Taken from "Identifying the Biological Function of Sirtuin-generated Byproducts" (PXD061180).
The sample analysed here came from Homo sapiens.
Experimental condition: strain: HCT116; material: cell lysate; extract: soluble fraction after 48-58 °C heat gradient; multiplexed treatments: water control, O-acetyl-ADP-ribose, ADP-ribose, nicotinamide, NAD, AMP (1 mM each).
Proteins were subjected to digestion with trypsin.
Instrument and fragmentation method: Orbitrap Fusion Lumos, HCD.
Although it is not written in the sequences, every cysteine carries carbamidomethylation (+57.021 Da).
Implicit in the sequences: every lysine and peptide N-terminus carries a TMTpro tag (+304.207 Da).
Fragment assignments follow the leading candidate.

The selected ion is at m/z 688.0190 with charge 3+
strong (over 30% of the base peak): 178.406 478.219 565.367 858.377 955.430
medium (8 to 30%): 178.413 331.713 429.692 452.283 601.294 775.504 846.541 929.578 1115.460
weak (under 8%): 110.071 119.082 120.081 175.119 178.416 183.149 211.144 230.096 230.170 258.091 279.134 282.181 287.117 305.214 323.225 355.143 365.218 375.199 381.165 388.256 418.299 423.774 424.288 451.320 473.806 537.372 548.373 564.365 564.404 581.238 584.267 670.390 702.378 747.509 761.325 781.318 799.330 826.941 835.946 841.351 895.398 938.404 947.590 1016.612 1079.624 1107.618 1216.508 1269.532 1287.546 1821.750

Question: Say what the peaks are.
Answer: y1 175.119 | y3 375.199 | y5 601.294 | y6 761.325 | y6 2+ 381.165 | y7 858.377 | y7 2+ 429.692 | y8 955.430 | y8 2+ 478.219 | y9 1115.460 | y10 1216.508 | y11 1287.546 | b1 452.283 | b2 565.367 | b4 775.504 | b5 846.541 | b6 947.590 | b7 1107.618 | y5-NH3 584.267 | y7-NH3 841.351 | y8-NH3 938.404 | y11-H2O 1269.532 | b6-H2O 929.578 | a1 424.288 | a2 537.372 | a4 747.509 | a7 1079.624 | IP-CO internal 183.149 | IP internal 211.144 | CP-CO internal 230.096 | CP internal 258.091 | PLA internal 282.181 | CPP internal 355.143 | PPCPE internal 581.238 | imm(F) 120.081 | cleaved tag 305.214

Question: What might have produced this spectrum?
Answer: FIPLATCPPCPEAER - very high

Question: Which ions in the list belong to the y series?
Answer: y1, y3, y5, y6, y7, y8, y9, y10 and y11.

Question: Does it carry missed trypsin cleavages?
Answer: None.